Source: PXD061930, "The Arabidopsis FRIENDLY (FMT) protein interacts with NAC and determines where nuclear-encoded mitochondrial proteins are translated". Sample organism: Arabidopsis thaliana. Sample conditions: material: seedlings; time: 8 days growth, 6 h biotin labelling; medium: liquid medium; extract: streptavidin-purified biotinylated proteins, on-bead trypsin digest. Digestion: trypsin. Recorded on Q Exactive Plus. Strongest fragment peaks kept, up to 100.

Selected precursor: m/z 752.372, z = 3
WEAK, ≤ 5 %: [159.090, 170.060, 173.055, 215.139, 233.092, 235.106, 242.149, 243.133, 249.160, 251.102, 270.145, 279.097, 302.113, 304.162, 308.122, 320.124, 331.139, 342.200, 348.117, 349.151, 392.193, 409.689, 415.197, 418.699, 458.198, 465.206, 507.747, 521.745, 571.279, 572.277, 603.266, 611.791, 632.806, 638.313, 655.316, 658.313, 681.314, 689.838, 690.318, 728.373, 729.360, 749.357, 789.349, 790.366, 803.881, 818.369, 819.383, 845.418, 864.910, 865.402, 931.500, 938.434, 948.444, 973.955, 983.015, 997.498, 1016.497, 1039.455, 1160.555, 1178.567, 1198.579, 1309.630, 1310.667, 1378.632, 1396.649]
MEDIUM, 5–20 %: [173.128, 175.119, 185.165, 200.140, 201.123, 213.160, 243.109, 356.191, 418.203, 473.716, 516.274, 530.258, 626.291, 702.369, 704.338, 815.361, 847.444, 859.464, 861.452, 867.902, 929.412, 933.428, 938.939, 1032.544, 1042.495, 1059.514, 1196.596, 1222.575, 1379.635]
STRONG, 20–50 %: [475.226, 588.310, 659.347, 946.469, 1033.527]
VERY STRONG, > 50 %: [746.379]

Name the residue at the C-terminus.
R (arginine).

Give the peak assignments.
y1 +R 175.12
y2 +E 304.16
y3 +N 418.20
y4 +G 475.23
y5 +I 588.31
y6 +A 659.35
y7 +S 746.38
y8 +I 859.46
y10 +SS 1033.53
y11 +Y 1196.60
b2 +AK 200.14
b7 818.37
b7²⁺ 409.69
b8²⁺ +Q 473.72
b9 +L 1059.51
b9²⁺ 530.26
b10 +Y 1222.58
b10²⁺ 611.79
b12 +SS 1396.65
y4-NH3 458.20
y5-NH3 571.28
y7-H2O 728.37
y7-NH3 729.36
y10-NH3 1016.50
b8-NH3 929.41
b8-NH3²⁺ 465.21
b9-NH3 1042.50
b9-NH3²⁺ 521.75
b12-H2O 1378.63
b12-NH3²⁺ 690.32
b14-NH3²⁺ 790.37
int SI-CO 173.13
int SI 201.12
int YS-H2O 233.09
int QL 242.15
int NQ 243.11
int YS 251.10
int LNQ 356.19
b12-H2O 13C 1379.64

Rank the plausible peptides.
AKEDM[+15.9949]LNQLYSSISAIGNER
Confidence in the match: 90%
Also possible: SKEDMLNQLYSSISAIGNER [10%]
Different peptides fit this precursor.

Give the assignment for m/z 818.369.
m/z 818.369: b7, the first 7 residues (AKEDMLN), charge 1+.